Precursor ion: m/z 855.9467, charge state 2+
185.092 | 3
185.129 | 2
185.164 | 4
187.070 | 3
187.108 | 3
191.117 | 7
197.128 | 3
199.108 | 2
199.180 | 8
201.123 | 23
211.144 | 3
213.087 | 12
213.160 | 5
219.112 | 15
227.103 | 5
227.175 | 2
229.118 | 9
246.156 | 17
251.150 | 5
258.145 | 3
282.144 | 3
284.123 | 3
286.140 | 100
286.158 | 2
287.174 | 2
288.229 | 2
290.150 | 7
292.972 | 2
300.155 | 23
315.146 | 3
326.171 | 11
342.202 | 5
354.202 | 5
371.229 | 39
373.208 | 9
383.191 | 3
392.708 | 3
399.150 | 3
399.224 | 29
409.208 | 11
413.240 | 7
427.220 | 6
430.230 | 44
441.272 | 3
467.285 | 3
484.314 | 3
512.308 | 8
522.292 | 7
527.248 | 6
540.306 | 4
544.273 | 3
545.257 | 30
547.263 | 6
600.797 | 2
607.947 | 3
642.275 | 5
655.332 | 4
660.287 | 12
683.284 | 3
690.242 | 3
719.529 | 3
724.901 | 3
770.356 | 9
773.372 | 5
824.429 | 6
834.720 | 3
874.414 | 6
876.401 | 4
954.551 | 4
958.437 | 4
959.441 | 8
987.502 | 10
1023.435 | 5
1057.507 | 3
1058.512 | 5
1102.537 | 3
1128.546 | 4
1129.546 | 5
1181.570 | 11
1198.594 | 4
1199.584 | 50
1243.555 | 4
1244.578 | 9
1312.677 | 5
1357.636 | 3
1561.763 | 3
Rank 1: VADIIPDLTIDN(deam)GPEK
Estimated confidence: 99%
Mods: deamidation on N12
Chemical formula: C75H123N17O28
Precursor error: +3.8 ppm
Matched intensity: 70%
Bond coverage: 11 of 15
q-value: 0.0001
Peak assignments:
  185.092 internal PD-CO
  187.070 internal AD
  199.108 internal PE-CO
  199.180 internal II-CO
  201.123 internal DI-CO
  211.144 internal IP
  213.087 internal PD
  227.103 internal PE
  227.175 internal II
  229.118 internal DI
  258.145 a3+
  284.123 internal GPE
  286.140 b3+
  300.155 internal ADI
  326.171 internal IPD
  342.202 internal DII
  371.229 a4+
  373.208 y3+
  399.150 internal N(deam)GPE
  399.224 b4+
  413.240 internal ADII
  427.220 internal PDLT
  430.230 y4+
  484.314 a5+
  512.308 b5+
  527.248 y5-H2O+
  540.306 internal PDLTI
  545.257 y5+
  642.275 y6-H2O+
  655.332 internal PDLTID
  660.287 y6+
  773.372 y7+
  874.414 y8+
  987.502 y9+
  1102.537 y10+
  1181.570 y11-H2O+
  1199.584 y11+
  1312.677 y12+

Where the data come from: The material is from Chlorobaculum tepidum TLS. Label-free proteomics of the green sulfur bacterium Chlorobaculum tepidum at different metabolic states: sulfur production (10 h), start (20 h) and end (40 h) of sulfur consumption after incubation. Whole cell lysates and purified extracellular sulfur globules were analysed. The sample: material: whole cell lysate; time: 20 hours post incubation. The digest was prepared with trypsin. The fragmentation method was HCD.